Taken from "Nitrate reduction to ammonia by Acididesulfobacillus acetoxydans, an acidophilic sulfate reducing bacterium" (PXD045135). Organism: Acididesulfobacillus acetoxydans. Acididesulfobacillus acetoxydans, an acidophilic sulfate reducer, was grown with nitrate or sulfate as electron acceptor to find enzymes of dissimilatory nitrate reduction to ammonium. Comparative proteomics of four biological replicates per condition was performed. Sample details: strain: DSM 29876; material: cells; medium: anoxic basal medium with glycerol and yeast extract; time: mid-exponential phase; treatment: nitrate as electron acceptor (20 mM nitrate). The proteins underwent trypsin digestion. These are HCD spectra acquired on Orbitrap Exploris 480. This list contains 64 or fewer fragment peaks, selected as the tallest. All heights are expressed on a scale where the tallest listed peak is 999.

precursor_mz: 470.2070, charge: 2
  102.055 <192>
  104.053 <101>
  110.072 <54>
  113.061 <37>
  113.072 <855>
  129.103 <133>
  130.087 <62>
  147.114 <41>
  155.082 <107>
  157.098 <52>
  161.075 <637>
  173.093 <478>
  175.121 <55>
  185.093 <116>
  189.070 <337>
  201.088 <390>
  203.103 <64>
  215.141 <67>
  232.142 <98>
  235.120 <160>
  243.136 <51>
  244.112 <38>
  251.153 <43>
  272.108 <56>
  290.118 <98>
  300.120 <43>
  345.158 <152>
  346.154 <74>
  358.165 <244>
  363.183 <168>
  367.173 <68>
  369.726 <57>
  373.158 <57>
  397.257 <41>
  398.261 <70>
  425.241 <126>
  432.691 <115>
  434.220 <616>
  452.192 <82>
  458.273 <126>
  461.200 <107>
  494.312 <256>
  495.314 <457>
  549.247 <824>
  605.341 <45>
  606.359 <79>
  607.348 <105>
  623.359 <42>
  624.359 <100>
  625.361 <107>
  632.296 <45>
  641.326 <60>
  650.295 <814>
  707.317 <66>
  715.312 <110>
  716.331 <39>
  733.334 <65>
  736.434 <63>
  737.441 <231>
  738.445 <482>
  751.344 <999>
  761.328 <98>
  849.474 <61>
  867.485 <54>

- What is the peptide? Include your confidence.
  GMTTDAMGR
Conf.: 0.99
Close rivals: none found

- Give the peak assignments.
  y7 751.34, y5 549.25, y6 650.30, a2 161.08, y4 434.22, b2 189.07, y3 363.18, internal TT-H2O 185.09, y8-H2O++ 432.69, precursor-H2O++ 461.20, imm M 104.05, y2 232.14, b3 290.12, y3-NH3 346.15, y7-H2O++ 367.17, y7-H2O 733.33, internal TT 203.10, b4-H2O 373.16, b3-H2O 272.11, y1 175.12

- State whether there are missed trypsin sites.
  The peptide contains none.

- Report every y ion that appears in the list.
  y1, y2, y3, y4, y5, y6 and y7.